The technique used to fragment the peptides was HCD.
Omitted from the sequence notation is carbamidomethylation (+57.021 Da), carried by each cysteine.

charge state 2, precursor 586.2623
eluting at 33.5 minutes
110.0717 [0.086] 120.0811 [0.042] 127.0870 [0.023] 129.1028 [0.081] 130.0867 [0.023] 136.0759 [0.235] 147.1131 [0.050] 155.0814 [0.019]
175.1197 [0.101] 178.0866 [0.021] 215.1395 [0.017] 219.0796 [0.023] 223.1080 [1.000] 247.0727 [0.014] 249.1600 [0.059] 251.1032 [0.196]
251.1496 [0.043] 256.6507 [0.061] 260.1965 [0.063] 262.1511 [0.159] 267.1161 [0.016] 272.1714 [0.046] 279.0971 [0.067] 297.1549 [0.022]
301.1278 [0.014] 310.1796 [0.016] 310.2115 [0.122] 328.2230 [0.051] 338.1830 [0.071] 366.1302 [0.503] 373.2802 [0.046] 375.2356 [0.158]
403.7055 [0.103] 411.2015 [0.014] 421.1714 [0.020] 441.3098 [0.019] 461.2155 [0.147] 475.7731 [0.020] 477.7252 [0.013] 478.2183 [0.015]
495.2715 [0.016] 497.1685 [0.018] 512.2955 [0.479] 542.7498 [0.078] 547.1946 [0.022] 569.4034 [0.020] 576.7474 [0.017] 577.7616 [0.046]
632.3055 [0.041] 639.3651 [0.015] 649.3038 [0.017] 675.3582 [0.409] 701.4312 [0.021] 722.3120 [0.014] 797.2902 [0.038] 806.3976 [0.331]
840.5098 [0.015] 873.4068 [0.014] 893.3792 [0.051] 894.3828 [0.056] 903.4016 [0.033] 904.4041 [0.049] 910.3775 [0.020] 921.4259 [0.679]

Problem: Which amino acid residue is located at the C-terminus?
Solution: It is arginine (R).

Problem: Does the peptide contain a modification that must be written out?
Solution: No reportable modification.

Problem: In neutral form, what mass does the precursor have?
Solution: With 1.00728 as the proton mass, (m/z − 1.00728) × 2 = 1170.510 Da.

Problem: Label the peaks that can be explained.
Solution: 175.1197 [y1 +R], 262.1511 [y2 +S], 375.2356 [y3 +L], 512.2955 [y4 +H], 256.6507 [y4 2+], 675.3582 [y5 +Y], 338.1830 [y5 2+], 806.3976 [y6 +M], 403.7055 [y6 2+], 921.4259 [y7 +D], 461.2155 [y7 2+], 542.7498 [y8 2+ +Y], 251.1032 [b2 +SY], 366.1302 [b3 +D], 497.1685 [b4 +M], 797.2902 [b6 +YH], 910.3775 [b7 +L], 495.2715 [y4-NH3], 904.4041 [y7-NH3], 223.1080 [a2], 219.0796 [int. DM-CO], 247.0727 [int. DM], 251.1496 [int. HL], 279.0971 [int. YD], 301.1278 [int. YH], 547.1946 [int. DMYH], 110.0717 [imm. H], 136.0759 [imm. Y]

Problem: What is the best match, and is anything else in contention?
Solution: SYDMYHLSR
Match probability: 0.99

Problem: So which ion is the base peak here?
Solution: The peak at m/z 223.1080 is the ion a2, which here means the first 2 residues (SY), charge 1+, minus CO.

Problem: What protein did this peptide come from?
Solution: Killer cell immunoglobulin-like receptor 3DS1 (KIR3DS1, Q14943), residues 249 to 257; the same sequence is also encoded elsewhere (other genes: 8).

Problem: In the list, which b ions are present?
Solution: b2, b3, b4, b6 and b7.